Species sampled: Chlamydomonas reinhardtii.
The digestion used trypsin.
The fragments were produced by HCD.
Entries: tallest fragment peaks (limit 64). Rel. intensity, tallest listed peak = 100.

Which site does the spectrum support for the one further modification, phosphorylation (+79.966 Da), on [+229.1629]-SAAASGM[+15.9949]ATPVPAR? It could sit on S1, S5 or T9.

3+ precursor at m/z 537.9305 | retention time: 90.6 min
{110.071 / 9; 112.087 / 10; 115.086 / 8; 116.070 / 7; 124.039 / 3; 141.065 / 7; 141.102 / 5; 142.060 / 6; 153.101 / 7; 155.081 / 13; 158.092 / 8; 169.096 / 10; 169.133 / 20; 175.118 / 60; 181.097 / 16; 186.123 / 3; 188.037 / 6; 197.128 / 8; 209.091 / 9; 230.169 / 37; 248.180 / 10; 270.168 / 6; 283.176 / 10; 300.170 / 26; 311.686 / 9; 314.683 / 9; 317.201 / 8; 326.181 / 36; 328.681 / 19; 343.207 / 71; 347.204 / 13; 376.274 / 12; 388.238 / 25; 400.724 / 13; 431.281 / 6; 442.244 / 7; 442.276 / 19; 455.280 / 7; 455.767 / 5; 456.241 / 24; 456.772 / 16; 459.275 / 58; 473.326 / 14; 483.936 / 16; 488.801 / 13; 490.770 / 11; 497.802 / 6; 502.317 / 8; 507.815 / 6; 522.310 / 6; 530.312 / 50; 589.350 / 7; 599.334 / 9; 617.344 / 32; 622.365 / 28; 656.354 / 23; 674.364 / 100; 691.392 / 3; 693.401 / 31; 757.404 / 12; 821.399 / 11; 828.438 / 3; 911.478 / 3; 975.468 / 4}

Localization to T9 is in line with b(5) at 617.344, b(6) at 674.364 and b(7) at 821.399; localization to S5 is not. When tested against b(3) at 459.275, b(4) at 530.312 and b(6) at 674.364, the placement at T9 holds and the placement at S1 does not. Modified at T9: [+229.1629]-SAAASGM[+15.9949]AT[+79.9663]PVPAR.

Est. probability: 99%
Labelled peaks:
ion	m/z
y(1)	175.118
y(3)	343.207
y(4)	442.276
y(5)^2	270.168
b(1)	317.201
b(2)	388.238
b(3)	459.275
b(4)	530.312
b(5)	617.344
b(6)	674.364
b(7)	821.399
y(1)-NH3	158.092
y(3)-NH3	326.181
y(6)-H3PO4	622.365
y(6)-H3PO4^2	311.686
y(7)-H3PO4	693.401
y(7)-H3PO4^2	347.204
b(5)-H2O	599.334
b(6)-H2O	656.354
b(7)-CH4SO	757.404
b(8)-CH4SO	828.438
b(9)-H3PO4	975.468
a(3)	431.281
a(4)	502.317
a(5)	589.350
internal PA-CO	141.102
internal PA	169.096
internal PV-CO	169.133
internal PV	197.128
imm R-NH3	112.087
tag ion	230.169